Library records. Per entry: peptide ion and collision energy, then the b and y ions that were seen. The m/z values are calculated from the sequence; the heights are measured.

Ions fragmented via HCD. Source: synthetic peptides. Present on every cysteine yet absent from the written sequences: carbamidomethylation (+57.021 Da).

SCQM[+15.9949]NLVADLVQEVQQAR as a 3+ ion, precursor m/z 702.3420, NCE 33
1355.728 ... 1 "y12"
1256.659 ... 11 "y11"
1185.622 ... 7 "y10"
1070.595 ... 6 "y9"
957.511 ... 32 "y8"
858.443 ... 100 "y7"
730.384 ... 55 "y6"
601.342 ... 40 "y5"
502.273 ... 31 "y4"
479.259 ... 2 "y8(2+)"
429.725 ... 2 "y7(2+)"
376.129 ... 4 "b3"
374.215 ... 15 "y3"
246.156 ... 12 "y2"
175.119 ... 31 "y1"

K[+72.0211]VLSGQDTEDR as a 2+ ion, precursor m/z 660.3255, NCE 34
1119.528 ... 14 "y10"
1020.459 ... 100 "y9"
907.375 ... 63 "y8"
820.343 ... 24 "y7"
763.322 ... 3 "y6"
635.263 ... 6 "y5"
520.236 ... 14 "y4"
500.308 ... 1 "b4"
419.188 ... 1 "y3"
413.276 ... 9 "b3"
300.192 ... 28 "b2"
290.146 ... 6 "y2"
175.119 ... 17 "y1"

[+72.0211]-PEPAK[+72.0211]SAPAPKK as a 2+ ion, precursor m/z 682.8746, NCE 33
1066.625 ... 33 "y10"
969.573 ... 10 "y9"
898.536 ... 19 "y8"
698.420 ... 26 "y7"
611.388 ... 12 "y6"
540.350 ... 33 "y5"
533.816 ... 100 "y10(2+)"
449.771 ... 8 "y8(2+)"
443.298 ... 3 "y4"
372.261 ... 38 "y3"
275.208 ... 5 "y2"
147.113 ... 41 "y1"

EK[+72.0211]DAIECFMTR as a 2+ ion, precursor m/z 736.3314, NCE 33
629.314 ... 40 "b5"
554.276 ... 32 "y4"
407.207 ... 22 "y3"
330.166 ... 56 "b2"
315.161 ... 8 "b5(2+)"
276.167 ... 65 "y2"
175.119 ... 100 "y1"

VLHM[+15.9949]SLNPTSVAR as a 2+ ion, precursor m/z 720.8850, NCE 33
1228.610 ... 5 "y11"
1091.551 ... 51 "y10"
944.516 ... 100 "y9"
857.484 ... 21 "y8"
811.413 ... 10 "b7"
744.400 ... 40 "y7"
671.351 ... 13 "y12(2+)"
630.357 ... 55 "y6"
614.809 ... 100 "y11(2+)"
584.286 ... 4 "b5"
497.254 ... 9 "b4"
350.219 ... 59 "b3"
246.156 ... 7 "y2"
213.160 ... 3 "b2"
175.119 ... 71 "y1"

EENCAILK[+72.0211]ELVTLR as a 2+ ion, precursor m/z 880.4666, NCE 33
1227.767 ... 29 "y10"
1156.730 ... 50 "y9"
1043.646 ... 88 "y8"
930.562 ... 48 "y7"
730.446 ... 25 "y6"
636.811 ... 8 "b10(2+)"
601.403 ... 15 "y5"
488.319 ... 14 "y4"
389.251 ... 23 "y3"
373.135 ... 3 "b3"
288.203 ... 46 "y2"
259.092 ... 5 "b2"
175.119 ... 100 "y1"

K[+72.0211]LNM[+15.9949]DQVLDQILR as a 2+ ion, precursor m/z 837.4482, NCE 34
917.440 ... 11 "b7"
757.457 ... 100 "y6"
644.373 ... 67 "y5"
428.250 ... 13 "b3"
314.207 ... 14 "b2"
288.203 ... 10 "y2"
175.119 ... 80 "y1"

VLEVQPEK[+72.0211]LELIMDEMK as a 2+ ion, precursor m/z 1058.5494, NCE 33
1547.770 ... 86 "y12"
1450.717 ... 7 "y11"
1321.674 ... 11 "y10"
1121.558 ... 23 "y9"
1009.015 ... 9 "y16(2+)"
1008.474 ... 24 "y8"
879.431 ... 16 "y7"
774.388 ... 13 "y12(2+)"
766.347 ... 22 "y6"
653.263 ... 33 "y5"
522.223 ... 11 "y4"
441.271 ... 15 "b4"
407.196 ... 12 "y3"
342.202 ... 100 "b3"
278.153 ... 9 "y2"
213.160 ... 85 "b2"
147.113 ... 23 "y1"

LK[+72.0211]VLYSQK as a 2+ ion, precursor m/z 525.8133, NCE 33
937.535 ... 29 "y7"
737.419 ... 100 "y6"
638.351 ... 43 "y5"
526.360 ... 3 "b4"
525.267 ... 32 "y4"
469.271 ... 6 "y7(2+)"
413.276 ... 27 "b3"
362.203 ... 34 "y3"
314.207 ... 58 "b2"
275.171 ... 11 "y2"
147.113 ... 20 "y1"

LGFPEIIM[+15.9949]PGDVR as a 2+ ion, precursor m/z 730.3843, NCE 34
1142.587 ... 6 "y10"
1045.535 ... 5 "y9"
917.480 ... 5 "b8"
916.492 ... 5 "y8"
803.408 ... 8 "y7"
690.324 ... 7 "y6"
571.797 ... 4 "y10(2+)"
543.289 ... 12 "y5"
274.187 ... 18 "y2"
175.119 ... 100 "y1"
171.113 ... 4 "b2"